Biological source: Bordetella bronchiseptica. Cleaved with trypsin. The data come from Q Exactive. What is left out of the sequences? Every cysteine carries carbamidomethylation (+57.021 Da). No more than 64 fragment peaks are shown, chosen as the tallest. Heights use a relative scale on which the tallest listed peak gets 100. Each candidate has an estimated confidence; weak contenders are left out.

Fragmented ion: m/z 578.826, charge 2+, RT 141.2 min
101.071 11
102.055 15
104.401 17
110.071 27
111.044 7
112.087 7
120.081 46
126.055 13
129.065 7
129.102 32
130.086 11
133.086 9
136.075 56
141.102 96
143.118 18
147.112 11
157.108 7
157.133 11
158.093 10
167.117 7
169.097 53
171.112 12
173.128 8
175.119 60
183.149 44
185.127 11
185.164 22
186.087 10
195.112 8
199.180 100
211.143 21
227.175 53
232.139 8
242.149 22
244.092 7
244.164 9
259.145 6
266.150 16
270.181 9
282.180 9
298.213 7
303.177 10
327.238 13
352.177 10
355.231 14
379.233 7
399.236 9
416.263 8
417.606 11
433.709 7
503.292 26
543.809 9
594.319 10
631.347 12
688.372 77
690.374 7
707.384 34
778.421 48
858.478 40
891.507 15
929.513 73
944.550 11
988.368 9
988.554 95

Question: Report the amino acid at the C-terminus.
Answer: Arginine (R)

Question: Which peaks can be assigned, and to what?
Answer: y1 +R at 175.119, y4 +AAV at 416.263, y5 +S at 503.292, y7 +GF at 707.384, y8 +A at 778.421, y9 +L at 891.507, y10 +P at 988.554, b2 +AP at 169.097, b3 +P at 266.150, b4 +L at 379.233, y1-H2O at 157.108, y1-NH3 at 158.093, y4-NH3 at 399.236, a2 at 141.102, LAG internal at 242.149, PLA internal at 282.180, imm. R-NH3 at 112.087, imm. F at 120.081

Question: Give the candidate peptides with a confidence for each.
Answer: APPLAGFSAAVR
How sure: 99%
Probably mixed in: LLAGIGQSLAGR (2+, m/z 578.35): b2 at 227.175, y2 at 232.139, b3 at 298.213, y3 at 303.177, b4 at 355.231, y6 at 631.347, y7 at 688.372, y9 at 858.478, y10 at 929.513